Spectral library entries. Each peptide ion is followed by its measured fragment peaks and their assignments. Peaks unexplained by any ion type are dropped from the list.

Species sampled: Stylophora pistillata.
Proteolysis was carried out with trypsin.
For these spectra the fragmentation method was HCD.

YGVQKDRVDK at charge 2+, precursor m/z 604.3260
129.1024,44 (y1-H2O)
130.0863,17 (y1-NH3)
136.0759,35 (imm Y)
147.1126,32 (y1)
157.0971,4 (GV internal)
193.0974,5 (a2)
221.0922,57 (b2)
228.1337,12 (VQ internal)
262.1413,19 (y2)
285.1562,4 (GVQ internal)
320.1601,22 (b3)
371.2041,4 (DRV internal)
424.2249,3 (b7++)
435.7393,20 (y7-H2O++)
436.2365,26 (y7-NH3++)
444.7480,25 (y7++)
448.2191,14 (b4)
473.7599,11 (b8++)
486.2327,4 (DRVD internal)
494.2822,45 (y8++)
513.7876,10 (y9-H2O++)
514.2834,15 (y9-NH3++)
517.3112,26 (y4)
522.7954,68 (y9++)
531.2730,100 (b9++)
595.3190,85 (prec-H2O++)
614.3256,14 (y5-H2O)
632.3366,49 (y5)
691.3412,17 (b6)
760.4288,70 (y6)
847.4397,4 (b7)
870.4803,10 (y7-H2O)
871.4661,19 (y7-NH3)
888.4922,72 (y7)
918.5110,4 (a8)
946.5115,11 (b8)
987.5671,5 (y8)
1061.5375,41 (b9)
Reliability: high

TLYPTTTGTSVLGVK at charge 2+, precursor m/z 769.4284
129.1022,44 (y1-H2O)
130.0862,10 (y1-NH3)
136.0755,97 (imm Y)
147.1126,25 (y1)
171.1126,15 (LG internal)
181.0967,6 (PT-H2O internal)
187.1439,86 (a2)
197.1288,8 (b2-H2O)
199.1075,18 (PT internal)
215.1388,95 (b2)
233.1294,11 (YP-CO internal)
261.1243,8 (YP internal)
282.1443,11 (PTT-H2O internal)
300.1547,6 (PTT internal)
303.2049,8 (y3)
378.2036,9 (b3)
416.2881,9 (y4)
571.8246,6 (y12-H2O++)
580.8287,49 (y12++)
662.3644,28 (y13++)
760.4672,19 (y8)
861.5051,23 (y9)
962.5538,36 (y10)
1063.5967,29 (y11)
1160.6512,100 (y12)
1323.7173,10 (y13)
Reliability: high

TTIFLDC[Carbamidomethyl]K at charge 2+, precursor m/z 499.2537
120.0808,58 (imm F)
129.1023,33 (y1-H2O)
130.0861,57 (y1-NH3)
147.1127,30 (y1)
175.1056,42 (a2)
185.0914,29 (b2-H2O)
203.1026,45 (b2)
233.1641,21 (IF-CO internal)
261.1592,14 (IF internal)
289.1321,5 (y2-H2O)
298.1738,19 (b3-H2O)
307.1426,84 (y2)
422.1691,36 (y3)
535.2534,44 (y4)
682.3209,100 (y5)
795.4062,64 (y6)
Reliability: high

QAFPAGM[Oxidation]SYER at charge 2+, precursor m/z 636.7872
120.0809,53 (imm F)
136.0754,12 (imm Y)
172.1078,19 (a2)
175.1189,13 (y1)
182.0925,32 (b2-H2O)
183.0764,8 (b2-NH3)
200.1029,38 (b2)
226.1200,5 (PAG internal)
329.1573,16 (b3-H2O)
330.1435,16 (b3-NH3)
347.1696,41 (b3)
431.7059,16 (y8-CH4SO++)
463.7053,68 (y8++)
505.2438,5 (y9-CH4SO++)
537.2394,17 (y9++)
554.2557,9 (y4)
627.7809,22 (prec-H2O++)
694.3144,14 (y6-CH4SO)
758.3121,23 (y6)
765.3513,13 (y7-CH4SO)
829.3500,24 (y7)
862.4052,92 (y8-CH4SO)
926.4037,100 (y8)
1009.4727,25 (y9-CH4SO)
1073.4724,22 (y9)
Reliability: high

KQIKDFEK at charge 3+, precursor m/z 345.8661
120.0810,26 (b2-H2O++)
129.1025,100 (y1-H2O)
130.0865,30 (y1-NH3)
147.1129,32 (y1)
212.1178,2 (y3++)
214.1546,7 (QI-CO internal)
235.1082,12 (DF-CO internal)
239.1504,2 (b2-H2O)
240.1342,37 (b2-NH3)
242.1494,2 (QI internal)
242.1859,2 (IK internal)
249.1228,5 (FE-CO internal)
257.1601,2 (b2)
258.1446,16 (y2-H2O)
263.1021,6 (DF internal)
276.1550,14 (y2)
277.1169,2 (FE internal)
298.6735,11 (b5-NH3++)
325.1629,3 (y5-NH3++)
333.6767,6 (y5++)
340.1904,50 (prec-NH3+++)
352.2337,6 (b3-H2O)
353.2193,14 (b3-NH3)
370.2443,8 (b3)
372.2071,6 (b6-NH3++)
390.2180,6 (y6++)
423.2235,22 (y3)
436.2363,5 (b7-H2O++)
436.7305,7 (b7-NH3++)
445.2423,29 (b7++)
445.7362,46 (y7-NH3++)
454.2460,3 (y7++)
520.2394,6 (y4-H2O)
521.2292,3 (y4-NH3)
538.2521,28 (y4)
666.3466,13 (y5)
Reliability: high